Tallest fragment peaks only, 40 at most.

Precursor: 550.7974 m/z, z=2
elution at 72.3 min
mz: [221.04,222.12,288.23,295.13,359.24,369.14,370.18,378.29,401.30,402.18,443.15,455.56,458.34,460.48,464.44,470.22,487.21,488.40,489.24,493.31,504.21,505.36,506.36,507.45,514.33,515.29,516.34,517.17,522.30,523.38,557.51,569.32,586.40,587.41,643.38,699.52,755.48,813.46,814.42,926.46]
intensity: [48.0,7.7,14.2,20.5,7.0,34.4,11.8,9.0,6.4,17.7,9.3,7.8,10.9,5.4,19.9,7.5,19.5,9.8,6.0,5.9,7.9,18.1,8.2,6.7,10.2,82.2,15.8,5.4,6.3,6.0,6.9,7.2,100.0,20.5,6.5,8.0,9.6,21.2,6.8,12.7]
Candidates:
- (ac)-MNNIANLLR (confidence 99%)
Precursor error: -0.5 ppm
Cleavages seen: 5 of 8
From protein: Proteasome regulatory non-ATPase subunit 11 (TCDM_04086, V5BMB2)
Fragment ions:
401.30	y3
586.40	y5
699.52	y6
464.44	y8++
402.18	b3
926.46	b8
288.23	y2 or b2
515.29	y4 or b4
813.46	b7 or y7
587.41	y5 13C

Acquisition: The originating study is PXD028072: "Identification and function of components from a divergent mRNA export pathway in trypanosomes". Source species: Trypanosoma cruzi Dm28c. Recorded for this sample: strain: Dm28c; treatment: pull-down bait TcSub2. Protein cleavage by trypsin. The instrument was LTQ Orbitrap XL ETD. Fragment masses are of low resolution, good to about 0.5 m/z.